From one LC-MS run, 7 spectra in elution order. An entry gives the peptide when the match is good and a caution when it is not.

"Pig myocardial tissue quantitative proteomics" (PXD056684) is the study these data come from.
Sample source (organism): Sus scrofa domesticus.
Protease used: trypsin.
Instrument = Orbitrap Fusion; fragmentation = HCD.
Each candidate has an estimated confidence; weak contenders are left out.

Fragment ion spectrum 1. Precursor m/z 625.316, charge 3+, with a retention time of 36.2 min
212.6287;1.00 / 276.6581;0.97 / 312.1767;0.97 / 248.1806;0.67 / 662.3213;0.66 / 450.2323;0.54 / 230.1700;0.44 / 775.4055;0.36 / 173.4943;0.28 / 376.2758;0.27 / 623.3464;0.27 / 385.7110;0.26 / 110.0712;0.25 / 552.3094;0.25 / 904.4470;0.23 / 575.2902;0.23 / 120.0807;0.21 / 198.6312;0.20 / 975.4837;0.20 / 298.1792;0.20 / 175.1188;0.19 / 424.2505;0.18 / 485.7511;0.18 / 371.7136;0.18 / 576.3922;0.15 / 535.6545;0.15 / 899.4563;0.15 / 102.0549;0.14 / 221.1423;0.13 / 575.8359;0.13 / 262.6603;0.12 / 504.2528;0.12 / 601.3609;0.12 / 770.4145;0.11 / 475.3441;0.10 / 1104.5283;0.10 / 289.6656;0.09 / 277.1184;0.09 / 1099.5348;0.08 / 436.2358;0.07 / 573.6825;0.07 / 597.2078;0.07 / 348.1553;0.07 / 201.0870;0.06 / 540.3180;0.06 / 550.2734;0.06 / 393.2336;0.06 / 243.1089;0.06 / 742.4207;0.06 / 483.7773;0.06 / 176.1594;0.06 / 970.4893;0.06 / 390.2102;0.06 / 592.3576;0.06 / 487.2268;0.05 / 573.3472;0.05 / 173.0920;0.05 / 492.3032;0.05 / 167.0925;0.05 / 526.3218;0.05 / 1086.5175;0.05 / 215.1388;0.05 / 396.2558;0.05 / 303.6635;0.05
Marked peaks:
175.1188 → y1 +R
390.2102 → y3 +QS
504.2528 → y4 +N
575.2902 → y5 +A
662.3213 → y6 +S
775.4055 → y7 +L
904.4470 → y8 +E
975.4837 → y9 +A
1104.5283 → y10 +E
424.2505 → b1 +[TMT6plex]-H[Carbamidomethyl]
212.6287 → b1++
552.3094 → b2 +Q
276.6581 → b2++
623.3464 → b3 +A
312.1767 → b3++
770.4145 → b4 +F
385.7110 → b4++
899.4563 → b5 +E
450.2323 → b5++
970.4893 → b6 +A
485.7511 → b6++
1099.5348 → b7 +E
550.2734 → b7++
487.2268 → y4-NH3
1086.5175 → y10-H2O
303.6635 → b3-NH3++
396.2558 → a1
742.4207 → a4
173.0920 → internal EA-CO
201.0870 → internal EA
243.1089 → internal NQ
277.1184 → internal FE
348.1553 → internal AFE
102.0549 → Imm-E
110.0712 → Imm-H
120.0807 → Imm-F
230.1700 → cleaved tag
Interpretation: [TMT6plex]-H[Carbamidomethyl]QAFEAELSANQSR
Probability correct: 90%
Formula: C76[13C]4H125N24[15N]O27
Explained intensity: 71%
Backbone bonds with an ion: 12 of 13
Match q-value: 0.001
From protein: Spectrin alpha chain, non-erythrocytic 1 (SPTAN1, A0A0B8RZ36)
Location: 614-627
Protein's organism: Sus scrofa

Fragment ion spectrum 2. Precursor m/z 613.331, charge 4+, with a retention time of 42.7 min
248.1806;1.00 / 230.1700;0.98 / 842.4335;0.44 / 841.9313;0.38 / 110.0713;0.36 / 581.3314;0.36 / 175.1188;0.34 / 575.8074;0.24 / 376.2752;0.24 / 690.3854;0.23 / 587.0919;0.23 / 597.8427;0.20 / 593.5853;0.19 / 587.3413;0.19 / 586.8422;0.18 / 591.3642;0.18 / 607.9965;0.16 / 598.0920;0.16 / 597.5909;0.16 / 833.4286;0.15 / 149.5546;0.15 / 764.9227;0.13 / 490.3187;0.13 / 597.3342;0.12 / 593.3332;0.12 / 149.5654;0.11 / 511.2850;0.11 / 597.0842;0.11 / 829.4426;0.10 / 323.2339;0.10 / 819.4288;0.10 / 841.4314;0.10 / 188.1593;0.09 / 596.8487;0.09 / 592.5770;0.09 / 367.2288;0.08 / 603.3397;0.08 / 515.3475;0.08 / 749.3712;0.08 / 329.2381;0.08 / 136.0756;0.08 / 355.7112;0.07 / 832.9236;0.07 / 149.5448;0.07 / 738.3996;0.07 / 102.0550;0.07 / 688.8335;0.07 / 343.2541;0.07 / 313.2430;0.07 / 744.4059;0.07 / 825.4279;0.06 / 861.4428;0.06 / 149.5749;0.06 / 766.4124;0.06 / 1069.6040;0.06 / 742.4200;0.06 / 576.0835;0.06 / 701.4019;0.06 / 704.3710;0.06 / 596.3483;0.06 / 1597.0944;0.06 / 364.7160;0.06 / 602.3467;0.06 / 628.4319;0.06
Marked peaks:
376.2752 → y1 +K[TMT6plex]
490.3187 → y2 +N
591.3642 → y3 +T
364.7160 → y4++ +H
329.2381 → b1 +[TMT6plex]-V
602.3467 → b3 +IC[Carbamidomethyl]
861.4428 → b10++
355.7112 → y4-H2O++
597.0842 → precursor-CH4SO++++
102.0550 → Imm-E
110.0713 → Imm-H
230.1700 → cleaved tag
597.3342 → precursor-CH4SO++++ 13C
Interpretation: [TMT6plex]-VIC[Carbamidomethyl]EM[Oxidation]K[TMT6plex]VEEEHTNK[TMT6plex] selected as M+1
Probability correct: 80%

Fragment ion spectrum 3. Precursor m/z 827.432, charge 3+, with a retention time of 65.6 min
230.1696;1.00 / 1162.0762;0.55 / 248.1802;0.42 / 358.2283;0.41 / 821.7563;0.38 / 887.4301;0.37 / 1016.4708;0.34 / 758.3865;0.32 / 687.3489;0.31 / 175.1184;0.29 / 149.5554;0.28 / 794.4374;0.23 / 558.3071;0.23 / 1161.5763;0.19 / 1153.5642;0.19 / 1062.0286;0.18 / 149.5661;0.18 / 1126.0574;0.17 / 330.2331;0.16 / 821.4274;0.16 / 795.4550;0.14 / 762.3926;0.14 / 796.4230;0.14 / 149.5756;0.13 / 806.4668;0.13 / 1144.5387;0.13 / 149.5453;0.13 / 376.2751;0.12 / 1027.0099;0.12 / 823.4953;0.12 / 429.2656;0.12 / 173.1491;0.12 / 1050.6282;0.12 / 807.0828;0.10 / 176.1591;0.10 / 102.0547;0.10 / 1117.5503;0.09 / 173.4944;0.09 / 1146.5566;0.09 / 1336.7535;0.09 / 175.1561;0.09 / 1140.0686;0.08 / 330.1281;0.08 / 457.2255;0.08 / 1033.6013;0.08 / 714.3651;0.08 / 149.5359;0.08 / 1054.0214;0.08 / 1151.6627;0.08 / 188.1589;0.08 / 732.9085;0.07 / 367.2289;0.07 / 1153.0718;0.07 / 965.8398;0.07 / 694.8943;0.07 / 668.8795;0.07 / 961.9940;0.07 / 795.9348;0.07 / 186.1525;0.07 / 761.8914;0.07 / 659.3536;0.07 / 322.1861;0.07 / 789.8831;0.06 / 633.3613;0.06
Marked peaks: no ion series assigned
Interpretation: unknown

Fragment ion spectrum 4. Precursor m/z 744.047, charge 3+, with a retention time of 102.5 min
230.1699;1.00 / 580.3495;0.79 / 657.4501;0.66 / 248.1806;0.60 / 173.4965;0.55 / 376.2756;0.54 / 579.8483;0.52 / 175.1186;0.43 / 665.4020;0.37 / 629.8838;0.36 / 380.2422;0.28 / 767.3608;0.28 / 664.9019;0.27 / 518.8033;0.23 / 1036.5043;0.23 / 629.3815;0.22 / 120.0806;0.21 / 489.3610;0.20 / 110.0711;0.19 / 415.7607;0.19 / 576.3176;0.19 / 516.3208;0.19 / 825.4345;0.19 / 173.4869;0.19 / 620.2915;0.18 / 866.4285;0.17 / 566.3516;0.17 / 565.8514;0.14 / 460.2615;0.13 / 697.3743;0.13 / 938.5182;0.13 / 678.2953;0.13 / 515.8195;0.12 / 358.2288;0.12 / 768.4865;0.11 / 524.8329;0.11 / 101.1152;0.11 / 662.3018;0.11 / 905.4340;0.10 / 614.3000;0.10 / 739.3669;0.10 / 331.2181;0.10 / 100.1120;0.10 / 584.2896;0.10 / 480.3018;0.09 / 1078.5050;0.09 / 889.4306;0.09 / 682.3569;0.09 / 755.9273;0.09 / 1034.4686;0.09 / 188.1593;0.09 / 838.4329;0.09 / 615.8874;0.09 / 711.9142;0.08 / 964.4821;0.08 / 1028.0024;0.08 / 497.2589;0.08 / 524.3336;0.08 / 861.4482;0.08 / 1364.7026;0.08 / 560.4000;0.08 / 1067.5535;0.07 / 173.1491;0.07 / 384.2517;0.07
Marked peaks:
175.1186 → y1 +R
518.8033 → y6++
576.3176 → y7++ +D
682.3569 → y9++ +PD
331.2181 → b1 +[TMT6plex]-T
460.2615 → b2 +E
620.2915 → b3 +C[Carbamidomethyl]
767.3608 → b4 +F
866.4285 → b5 +V
1078.5050 → b7 +PD
1028.0024 → b13++
739.3669 → a4
838.4329 → a5
120.0806 → Imm-F
230.1699 → cleaved tag
Interpretation: [TMT6plex]-TEC[Carbamidomethyl]FVPDDK[TMT6plex]EEFVR selected as M+1
Probability correct: 99%
Formula: C93[13C]8H155N21[15N]2O31S
Explained intensity: 26%
Backbone bonds with an ion: 8 of 13
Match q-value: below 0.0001

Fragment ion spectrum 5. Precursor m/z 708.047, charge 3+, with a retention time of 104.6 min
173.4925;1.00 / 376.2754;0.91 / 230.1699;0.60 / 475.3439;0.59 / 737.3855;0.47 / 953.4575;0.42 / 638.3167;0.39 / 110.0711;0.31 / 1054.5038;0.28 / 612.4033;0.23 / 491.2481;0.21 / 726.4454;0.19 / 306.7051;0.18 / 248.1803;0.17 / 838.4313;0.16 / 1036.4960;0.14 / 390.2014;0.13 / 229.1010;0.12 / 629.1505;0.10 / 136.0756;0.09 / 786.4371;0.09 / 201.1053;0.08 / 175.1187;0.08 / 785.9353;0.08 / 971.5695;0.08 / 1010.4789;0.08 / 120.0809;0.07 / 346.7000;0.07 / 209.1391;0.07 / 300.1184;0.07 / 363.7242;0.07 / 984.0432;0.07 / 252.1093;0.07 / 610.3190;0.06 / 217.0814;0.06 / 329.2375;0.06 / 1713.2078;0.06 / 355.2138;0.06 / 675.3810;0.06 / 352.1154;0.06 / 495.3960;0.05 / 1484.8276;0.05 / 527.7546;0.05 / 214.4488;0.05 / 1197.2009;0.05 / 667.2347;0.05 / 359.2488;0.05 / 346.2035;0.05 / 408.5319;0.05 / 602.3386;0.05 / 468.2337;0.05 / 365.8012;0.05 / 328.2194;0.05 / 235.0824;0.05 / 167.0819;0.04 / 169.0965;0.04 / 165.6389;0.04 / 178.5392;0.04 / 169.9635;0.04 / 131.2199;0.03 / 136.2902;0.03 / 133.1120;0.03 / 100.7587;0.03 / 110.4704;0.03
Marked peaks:
376.2754 → y1 +K[TMT6plex]
475.3439 → y2 +V
612.4033 → y3 +H
306.7051 → y3++
726.4454 → y4 +N
363.7242 → y4++
390.2014 → b1 +[TMT6plex]-C[Carbamidomethyl]
491.2481 → b2 +T
638.3167 → b3 +F
737.3855 → b4 +V
838.4313 → b5 +T
953.4575 → b6 +D
1054.5038 → b7 +T
359.2488 → y1-NH3
355.2138 → y4-NH3++
1036.4960 → b7-H2O
610.3190 → a3
201.1053 → internal PM-CO
217.0814 → internal TD
229.1010 → internal PM
252.1093 → internal NH
110.0711 → Imm-H
120.0809 → Imm-F
230.1699 → cleaved tag
Interpretation: [TMT6plex]-C[Carbamidomethyl]TFVTDTPMLNHVK[TMT6plex] selected as M+1
Probability correct: 99%
Formula: C88[13C]8H155N21[15N]2O26S2
Explained intensity: 64%
Backbone bonds with an ion: 11 of 13
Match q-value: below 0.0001

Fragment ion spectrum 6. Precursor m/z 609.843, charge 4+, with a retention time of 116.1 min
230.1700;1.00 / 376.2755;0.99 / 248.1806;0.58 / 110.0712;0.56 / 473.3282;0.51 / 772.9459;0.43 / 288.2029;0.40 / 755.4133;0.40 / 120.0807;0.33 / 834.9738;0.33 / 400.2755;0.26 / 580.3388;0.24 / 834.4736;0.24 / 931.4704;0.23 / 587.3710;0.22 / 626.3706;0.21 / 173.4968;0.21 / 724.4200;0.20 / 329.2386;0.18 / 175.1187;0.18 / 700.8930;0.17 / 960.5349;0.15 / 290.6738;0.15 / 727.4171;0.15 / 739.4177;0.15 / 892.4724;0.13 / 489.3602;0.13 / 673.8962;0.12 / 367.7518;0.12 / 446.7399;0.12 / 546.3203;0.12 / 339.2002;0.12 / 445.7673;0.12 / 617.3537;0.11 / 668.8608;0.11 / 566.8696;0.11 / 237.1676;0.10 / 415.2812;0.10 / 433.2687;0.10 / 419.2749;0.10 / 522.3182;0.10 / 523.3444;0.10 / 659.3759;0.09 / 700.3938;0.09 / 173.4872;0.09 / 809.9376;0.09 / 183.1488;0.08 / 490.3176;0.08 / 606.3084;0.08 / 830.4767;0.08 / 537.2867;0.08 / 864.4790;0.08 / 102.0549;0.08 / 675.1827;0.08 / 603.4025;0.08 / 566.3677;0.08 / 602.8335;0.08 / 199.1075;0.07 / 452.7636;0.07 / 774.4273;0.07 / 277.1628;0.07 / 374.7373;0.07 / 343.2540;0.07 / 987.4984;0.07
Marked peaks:
376.2755 → y1 +K[TMT6plex]
473.3282 → y2 +P
237.1676 → y2++
587.3710 → y3 +N
617.3537 → y9++
673.8962 → y10++ +L
724.4200 → y11++ +T
772.9459 → y12++ +P
329.2386 → b1 +[TMT6plex]-V
400.2755 → b2 +A
626.3706 → b4 +PE
755.4133 → b5 +E
892.4724 → b6 +H
446.7399 → b6++
700.3938 → b11-H2O++
727.4171 → a5
864.4790 → a6
102.0549 → Imm-E
110.0712 → Imm-H
230.1700 → cleaved tag
Interpretation: [TMT6plex]-VAPEEHPTLLTEAPLNPK[TMT6plex] and a sodium ion in place of a proton (+21.982 Da), position not fixed by the fragments
Probability correct: 90%

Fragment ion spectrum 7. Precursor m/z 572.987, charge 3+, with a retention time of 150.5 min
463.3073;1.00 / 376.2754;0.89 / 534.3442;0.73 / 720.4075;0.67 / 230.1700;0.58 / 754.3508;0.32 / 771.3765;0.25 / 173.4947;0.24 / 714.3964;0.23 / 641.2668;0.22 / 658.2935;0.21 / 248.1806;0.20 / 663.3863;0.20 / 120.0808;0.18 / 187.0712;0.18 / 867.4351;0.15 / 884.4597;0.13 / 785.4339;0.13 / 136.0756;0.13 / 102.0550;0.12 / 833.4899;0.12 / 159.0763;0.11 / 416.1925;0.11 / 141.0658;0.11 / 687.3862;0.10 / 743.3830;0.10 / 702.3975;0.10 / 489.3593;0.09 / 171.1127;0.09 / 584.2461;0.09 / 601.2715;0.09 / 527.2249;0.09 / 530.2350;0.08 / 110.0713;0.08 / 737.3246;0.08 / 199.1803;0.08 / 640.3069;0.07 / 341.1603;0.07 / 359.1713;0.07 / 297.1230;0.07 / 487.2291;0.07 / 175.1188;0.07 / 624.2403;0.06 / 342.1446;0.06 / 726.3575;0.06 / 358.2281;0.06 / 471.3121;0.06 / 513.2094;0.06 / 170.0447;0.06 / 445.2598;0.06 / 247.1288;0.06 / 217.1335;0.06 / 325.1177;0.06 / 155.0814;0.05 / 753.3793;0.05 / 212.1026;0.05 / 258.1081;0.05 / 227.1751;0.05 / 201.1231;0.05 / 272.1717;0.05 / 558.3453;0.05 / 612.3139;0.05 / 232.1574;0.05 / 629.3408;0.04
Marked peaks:
376.2754 → y1 +K[TMT6plex]
463.3073 → y2 +S
232.1574 → y2++
534.3442 → y3 +A
663.3863 → y4 +E
720.4075 → y5 +G
833.4899 → y6 +L
212.1026 → b2 +NP
359.1713 → b3 +F
416.1925 → b4 +G
530.2350 → b5 +N
601.2715 → b6 +A
658.2935 → b7 +G
771.3765 → b8 +L
884.4597 → b9 +L
702.3975 → y5-H2O
341.1603 → b3-H2O
342.1446 → b3-NH3
513.2094 → b5-NH3
584.2461 → b6-NH3
641.2668 → b7-NH3
754.3508 → b8-NH3
867.4351 → b9-NH3
743.3830 → a8
141.0658 → internal AS-H2O
159.0763 → internal AS
171.1127 → internal GL
187.0712 → internal GE
199.1803 → internal LL-CO
227.1751 → internal LL
258.1081 → internal GEA
487.2291 → internal PFGNA
102.0550 → Imm-E
120.0808 → Imm-F
230.1700 → cleaved tag
Interpretation: NPFGNAGLLLGEASK[TMT6plex]
Probability correct: 99%
Formula: C74[13C]4H126N19[15N]O23
Explained intensity: 75%
Backbone bonds with an ion: 13 of 14
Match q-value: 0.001
From protein: Very long-chain specific acyl-CoA dehydrogenase, mitochondrial (ACADVL, A0A0B8RTA8)
Location: 490-504
Protein's organism: Sus scrofa